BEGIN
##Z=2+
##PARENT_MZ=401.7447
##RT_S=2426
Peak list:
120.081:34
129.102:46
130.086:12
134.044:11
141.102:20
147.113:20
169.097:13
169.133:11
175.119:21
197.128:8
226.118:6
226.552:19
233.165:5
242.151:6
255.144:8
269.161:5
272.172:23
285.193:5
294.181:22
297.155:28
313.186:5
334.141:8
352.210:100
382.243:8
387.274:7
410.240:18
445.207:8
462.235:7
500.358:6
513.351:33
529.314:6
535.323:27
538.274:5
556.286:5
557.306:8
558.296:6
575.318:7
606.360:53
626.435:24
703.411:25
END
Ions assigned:
mz,ion
120.081,imm(F)
129.102,y1-H2O+
130.086,y1-NH3+
141.102,PA-CO internal
147.113,y1+
169.097,PA internal
169.133,a2+
197.128,b2+
226.118,PAG internal
242.151,GAI internal
294.181,y2+
297.155,PAGA internal
313.186,AGAI internal
352.210,y7++
410.240,PAGAI internal
535.323,y5+
557.306,PAGAIF internal
606.360,y6+
703.411,y7+
Putative peptide: VPAGAIFK
Chance of being right: 99%
Chemical formula: C39H63N9O9
Precursor mass error: -0.0 ppm
Share of listed intensity explained: 67%
Backbone bonds with an ion: 5 of 7
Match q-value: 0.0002
From protein: CRISPR system Cms endoribonuclease Csm3 (Ferpe_1552, H9UDM6)
Protein positions: 154-161
Organism: Fervidobacterium pennivorans
Observed mass: 801.475 Da
Order taken from the database: G4-I6
Likely also present: KADFILLKPR (3+, m/z 400.92): y1+ 175.119, y2+ 272.172, b4+ 462.235, y4+ 513.351, b5+ 575.318, y5+ 626.435

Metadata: Sample origin: Fervidobacterium pennivorans DSM 9078. Sample details: strain: DSM 9078; genome: CP003260. Protein digestion was performed with trypsin. The instrument in this experiment was Orbitrap Exploris 480.